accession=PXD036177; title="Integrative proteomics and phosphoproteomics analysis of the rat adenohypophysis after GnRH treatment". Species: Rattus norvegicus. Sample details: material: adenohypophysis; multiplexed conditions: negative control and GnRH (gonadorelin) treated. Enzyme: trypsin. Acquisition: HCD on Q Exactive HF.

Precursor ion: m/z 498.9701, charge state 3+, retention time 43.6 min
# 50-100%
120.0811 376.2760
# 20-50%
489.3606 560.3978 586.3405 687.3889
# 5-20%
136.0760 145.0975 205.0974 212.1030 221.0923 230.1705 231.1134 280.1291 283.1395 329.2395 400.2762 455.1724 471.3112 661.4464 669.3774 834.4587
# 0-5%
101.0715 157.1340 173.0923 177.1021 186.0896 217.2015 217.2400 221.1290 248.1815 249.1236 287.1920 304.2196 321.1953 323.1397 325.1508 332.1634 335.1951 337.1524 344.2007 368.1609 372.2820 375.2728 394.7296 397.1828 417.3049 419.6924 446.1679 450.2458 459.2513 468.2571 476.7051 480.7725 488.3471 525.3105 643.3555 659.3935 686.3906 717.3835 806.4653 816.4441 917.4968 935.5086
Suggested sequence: [TMT6plex]-VAADTFTALK[TMT6plex] (confident)
PTMs: a TMT 6/10/11-plex tag on the N-terminus and a TMT 6/10/11-plex tag on K10
Source protein: IQ motif containing GTPase activating protein 1 (Iqgap1, A0A8I6AJK7)
Protein positions: 351-360
Measured neutral mass: 1493.888 Da
Order taken from the database: none
Marked peaks: y1 376.2760; y2 489.3606; y3 560.3978; y4 661.4464; b1 329.2395; b2 400.2762; b3 471.3112; b4 586.3405; b5 687.3889; b6 834.4587; b7 935.5086; b5-18 669.3774; b6-18 816.4441; b7-18 917.4968; a2 372.2820; a5 659.3935; a6 806.4653; internal TA-28 145.0975; internal TA 173.0923; internal TF-28 221.1290; internal TF-18 231.1134; internal TF 249.1236; imm F 120.0811; whole tag 230.1705